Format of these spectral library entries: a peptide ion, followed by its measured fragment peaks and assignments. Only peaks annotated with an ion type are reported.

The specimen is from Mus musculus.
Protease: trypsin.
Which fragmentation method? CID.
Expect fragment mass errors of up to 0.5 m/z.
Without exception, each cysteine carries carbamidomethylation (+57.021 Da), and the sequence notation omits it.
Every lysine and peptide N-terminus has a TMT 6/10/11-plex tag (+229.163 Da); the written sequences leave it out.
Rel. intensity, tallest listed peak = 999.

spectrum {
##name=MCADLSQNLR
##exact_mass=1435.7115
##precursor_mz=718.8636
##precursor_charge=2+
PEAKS
(333.29 51) <a1>
(361.20 93) <b1>
(521.30 67) <b2>
(575.27 44) <b3-NH3>
(592.36 72) <b3>
(617.38 83) <y5>
(707.33 999) <b4>
(708.33 70) <b4 13C>
(710.15 533) <precursor-H2O++>
(730.47 936) <y6>
(731.43 53) <y6 13C>
(820.45 189) <b5>
(845.48 79) <y7>
(907.47 122) <b6>
(916.49 103) <y8>
(1035.49 105) <b7>
(1076.57 368) <y9>
(1149.56 142) <b8>
(1262.63 145) <b9>
}
Posterior probability: 0.99

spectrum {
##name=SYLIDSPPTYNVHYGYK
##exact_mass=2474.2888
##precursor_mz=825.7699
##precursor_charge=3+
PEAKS
(376.28 177) <y1>
(448.93 247) <y5++>
(539.33 152) <y2>
(593.33 238) <b3 or b9-H2O++>
(596.42 785) <y3>
(597.36 347) <y3 13C>
(675.04 134) <b10-H2O++>
(706.54 225) <b4>
(759.49 999) <y4>
(760.45 437) <y4 13C>
(784.79 446) <y11++>
(790.69 252) <b12++>
(859.31 965) <b13++>
(896.50 666) <y5>
(897.51 335) <y5 13C>
(908.53 359) <b6>
(909.52 223) <b6 13C>
(940.94 778) <b14++>
(969.43 135) <b15++>
(995.59 142) <y6>
(1080.51 176) <y16++>
(1109.76 202) <y7>
}
Posterior probability: 0.99

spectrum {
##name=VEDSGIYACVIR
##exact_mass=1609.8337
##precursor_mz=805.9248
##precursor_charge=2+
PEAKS
(301.28 35) <a1>
(329.22 73) <b1>
(458.33 117) <b2>
(476.33 27) <y8++>
(573.34 650) <b3>
(618.38 37) <y5>
(660.36 43) <b4>
(717.38 73) <b5>
(781.52 167) <y6>
(797.06 218) <precursor-H2O++>
(830.46 214) <b6>
(951.46 84) <y8>
(993.51 93) <b7>
(1038.58 999) <y9>
(1039.61 89) <y9 13C>
(1064.56 119) <b8>
(1153.61 248) <y10>
(1224.62 84) <b9>
(1282.67 270) <y11>
(1283.68 29) <y11 13C>
(1323.70 104) <b10>
(1436.77 113) <b11>
}
Posterior probability: 0.99